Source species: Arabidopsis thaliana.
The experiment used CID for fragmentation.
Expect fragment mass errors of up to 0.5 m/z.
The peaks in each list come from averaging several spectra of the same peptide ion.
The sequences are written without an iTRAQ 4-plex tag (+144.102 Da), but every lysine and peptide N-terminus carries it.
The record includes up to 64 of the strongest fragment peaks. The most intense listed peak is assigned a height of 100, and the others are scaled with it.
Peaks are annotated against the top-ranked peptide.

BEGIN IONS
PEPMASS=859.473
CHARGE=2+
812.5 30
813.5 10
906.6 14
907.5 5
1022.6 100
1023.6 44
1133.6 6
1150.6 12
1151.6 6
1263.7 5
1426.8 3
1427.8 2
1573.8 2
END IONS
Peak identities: y8 812.5; y10 1022.6; y11 1150.6; y12 1263.7; y13 1426.8; b6 906.6; y11-NH3 1133.6; y8 M+1 813.5; y10 M+1 1023.6; y11 M+1 1151.6; y13 M+1 1427.8
Call: FYLQPLPPTEAAAR (prob. 90%)
Modified residues: only the fixed ones; Molecular formula: C78[13C]3H124N19[15N]O21; Share of listed intensity explained: 97%; Cleavages seen: 5 of 13; Protein: Oxygen-evolving enhancer protein 3-1, chloroplastic (PSBQ1, Q9XFT3); Protein's organism: Arabidopsis thaliana